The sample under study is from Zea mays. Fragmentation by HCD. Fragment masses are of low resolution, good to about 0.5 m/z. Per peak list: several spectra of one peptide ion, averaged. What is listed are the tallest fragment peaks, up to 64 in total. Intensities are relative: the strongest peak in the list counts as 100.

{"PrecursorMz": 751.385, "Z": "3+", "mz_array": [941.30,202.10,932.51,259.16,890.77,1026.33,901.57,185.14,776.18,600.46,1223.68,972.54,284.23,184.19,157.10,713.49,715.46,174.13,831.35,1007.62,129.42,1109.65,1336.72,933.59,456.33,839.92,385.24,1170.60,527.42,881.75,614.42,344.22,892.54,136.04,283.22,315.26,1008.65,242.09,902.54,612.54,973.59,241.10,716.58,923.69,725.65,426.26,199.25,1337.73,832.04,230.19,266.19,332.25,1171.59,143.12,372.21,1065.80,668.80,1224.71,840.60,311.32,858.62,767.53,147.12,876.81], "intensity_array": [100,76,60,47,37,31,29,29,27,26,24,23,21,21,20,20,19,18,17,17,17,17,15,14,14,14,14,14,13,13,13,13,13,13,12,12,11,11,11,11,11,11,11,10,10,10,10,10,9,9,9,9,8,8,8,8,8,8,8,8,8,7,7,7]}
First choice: NSGITTQTLLNHAWTSAATHK (prob. 99%)
PTMs: none
Chemical formula: C97H154N30O32
Calculated monoisotopic mass: 2251.1345 Da
Bonds covered: 20 of 20
Order not shown by the fragments: none
Ions assigned: {"y1": 147.12, "y2": 284.23, "y3": 385.24, "y4": 456.33, "y5": 527.42, "y6": 614.42, "y7": 715.46, "y8": 901.57, "y9": 972.54, "y10": 1109.65, "y11": 1223.68, "y11++": 612.54, "y12": 1336.72, "y12++": 668.80, "y13++": 725.65, "y14++": 776.18, "y15++": 839.92, "y16++": 890.77, "y17++": 941.30, "y19++": 1026.33, "y20+++": 713.49, "b2": 202.10, "b3": 259.16, "b4": 372.21, "y2-H2O": 266.19, "b2-NH3": 185.14, "b3-H2O": 241.10, "b3-NH3": 242.09, "a2": 174.13, "a4": 344.22, "b2-H2O or y3-H2O++": 184.19, "y7 iso1": 716.58, "y8 iso1": 902.54, "y9 iso1": 973.59, "y11 iso1": 1224.71, "y12 iso1": 1337.73}